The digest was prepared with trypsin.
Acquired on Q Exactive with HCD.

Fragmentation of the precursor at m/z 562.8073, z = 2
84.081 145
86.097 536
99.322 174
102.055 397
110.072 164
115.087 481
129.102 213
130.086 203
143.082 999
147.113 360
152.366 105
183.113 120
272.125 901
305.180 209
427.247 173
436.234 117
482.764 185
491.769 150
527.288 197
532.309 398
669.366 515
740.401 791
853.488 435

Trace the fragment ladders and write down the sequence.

The precursor ion (m/z 562.8073, charge 2+) has a neutral mass of 1123.600 Da.

y ladder, starting at 19.018 for water plus a proton, read from the C-terminus:
y1 147.113: +128.095 = K
y3 305.180: +158.067 = a mass that would fit A + S, or G + T
y5 532.309: +227.129 = a mass that would fit A + R, or L/I + N, or Q + V
y6 669.366: +137.057 = H
y7 740.401: +71.035 = A
y8 853.488: +113.087 = L/I
MH+ minus the last y ion: 271.12 = a mass that would fit D + R

Reading the b ions from the N-terminus, with a proton (1.007) as the start:
b2 143.082: +142.075 = a mass that would fit A + A
b3 272.125: +129.043 = E

These steps get as far as (142.075 Da)ELAH(227.129 Da)(158.067 Da)K, leaving the gaps open. Mass does not tell L from I, so L stands for either.

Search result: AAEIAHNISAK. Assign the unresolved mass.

Gap 142.075 -> AA (142.074)
Gap 227.129 -> NI (227.127)
Gap 158.067 -> SA (158.069)
Calculated mass 1123.599 Da; observed 1123.600 Da.

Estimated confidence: 0.99
Marked peaks: b2 (143.08) | b3 (272.13) | y7 (740.40) | imm L/I (86.10) | y6 (669.37) | a2 (115.09) | y8 (853.49) | y5 (532.31) | imm E (102.06) | y1 (147.11) | y1-H2O (129.10) | y3 (305.18) | y1-NH3 (130.09) | y10(2+) (527.29) | y9-H2O(2+) (482.76) | y8(2+) (427.25) | imm H (110.07) | y9(2+) (491.77) | imm K-NH3 (84.08)